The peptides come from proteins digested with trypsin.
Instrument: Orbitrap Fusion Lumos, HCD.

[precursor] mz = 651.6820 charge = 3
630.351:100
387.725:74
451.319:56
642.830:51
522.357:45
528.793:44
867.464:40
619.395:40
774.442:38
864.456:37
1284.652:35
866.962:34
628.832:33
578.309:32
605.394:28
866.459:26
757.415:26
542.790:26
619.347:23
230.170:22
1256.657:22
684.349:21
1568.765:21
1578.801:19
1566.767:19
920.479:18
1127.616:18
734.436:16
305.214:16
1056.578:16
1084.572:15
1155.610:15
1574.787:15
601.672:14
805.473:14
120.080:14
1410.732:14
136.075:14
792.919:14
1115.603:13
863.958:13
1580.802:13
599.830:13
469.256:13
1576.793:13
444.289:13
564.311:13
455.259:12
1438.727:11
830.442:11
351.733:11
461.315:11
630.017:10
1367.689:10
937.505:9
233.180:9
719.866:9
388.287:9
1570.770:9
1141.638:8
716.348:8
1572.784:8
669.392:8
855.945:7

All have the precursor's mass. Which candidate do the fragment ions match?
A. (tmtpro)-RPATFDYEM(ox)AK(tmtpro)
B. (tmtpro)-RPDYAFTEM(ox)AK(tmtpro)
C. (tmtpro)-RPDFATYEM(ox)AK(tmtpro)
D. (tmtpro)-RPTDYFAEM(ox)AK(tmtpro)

Select D ((tmtpro)-RPTDYFAEM(ox)AK(tmtpro)).

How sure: 99%
What each peak is:
p-CH4SO+++ 630.351
b4++ 387.725
y1 451.319
b8++ 642.830
y2 522.357
b4 774.442
b8 1284.652
b7++ 578.309
y3-CH4SO 605.394
b4-NH3 757.415
b6++ 542.790
a8 1256.657
b5-NH3 920.479
a7 1127.616
y4-CH4SO 734.436
tag ion 305.214
a6 1056.578
b6 1084.572
b7 1155.610
y5-CH4SO 805.473
immonium F 120.080
immonium Y 136.075
y7-CH4SO 1115.603
b5++ 469.256
b10-CH4SO 1438.727
b1 461.315
b9-CH4SO 1367.689
b5 937.505
b9++ 716.348
y3 669.392